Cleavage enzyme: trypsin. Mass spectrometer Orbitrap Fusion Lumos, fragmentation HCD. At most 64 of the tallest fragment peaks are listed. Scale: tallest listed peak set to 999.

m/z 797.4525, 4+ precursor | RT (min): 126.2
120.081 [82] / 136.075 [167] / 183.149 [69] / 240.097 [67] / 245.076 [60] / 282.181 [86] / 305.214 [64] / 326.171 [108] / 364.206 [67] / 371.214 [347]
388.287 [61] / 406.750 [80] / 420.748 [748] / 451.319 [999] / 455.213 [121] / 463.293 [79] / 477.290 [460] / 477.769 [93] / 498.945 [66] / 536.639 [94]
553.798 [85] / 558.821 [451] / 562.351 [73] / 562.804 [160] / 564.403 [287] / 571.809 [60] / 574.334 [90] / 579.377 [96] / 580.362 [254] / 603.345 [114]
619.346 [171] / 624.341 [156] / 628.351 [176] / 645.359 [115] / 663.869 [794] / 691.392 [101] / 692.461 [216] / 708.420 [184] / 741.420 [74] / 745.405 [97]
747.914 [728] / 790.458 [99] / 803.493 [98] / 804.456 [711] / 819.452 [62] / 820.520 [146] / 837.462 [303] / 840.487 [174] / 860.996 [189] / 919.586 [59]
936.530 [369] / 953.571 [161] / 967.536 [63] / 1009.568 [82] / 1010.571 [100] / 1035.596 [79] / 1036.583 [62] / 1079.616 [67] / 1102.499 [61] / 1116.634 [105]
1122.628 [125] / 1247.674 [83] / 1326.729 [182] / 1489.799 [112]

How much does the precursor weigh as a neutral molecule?
(m/z − 1.00728) × 4 = 3185.781 Da.

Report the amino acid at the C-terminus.
Residue: lysine (K).

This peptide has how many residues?
The peptide is 25 residues long.

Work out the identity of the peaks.
282.181  int(IAP)
305.214  whole tag
364.206  b4++
420.748  b5++
451.319  y1
477.769  b6++
562.351  a3
562.804  b8-H2O++
571.809  b8++
580.362  y2
619.346  b9-H2O++
628.351  b9++
663.869  b10++
691.392  y3-NH3
708.420  y3
747.914  b12++
804.456  b13++
819.452  y4-H2O
837.462  y4
840.487  b5
860.996  b14++
936.530  y5
967.536  b17-H2O++
1035.596  y6
1122.628  y7
1326.729  b10

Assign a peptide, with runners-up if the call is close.
(+304.21)-AVDHINSTIAPALISSGLSVVEQEK(+304.21)
Chance of being right: 0.99
Another precursor seems to contribute: (+304.21)-HGLEVIYMIEPIDEYC(+57.02)VQQLK(+304.21), charge 4, m/z 797.18; its peaks: y2 564.403, y3 692.461, b4 741.420, y4 820.520, y5 919.586, b6 953.571, y6 1079.616, b7 1116.634, b8 1247.674, b10 1489.799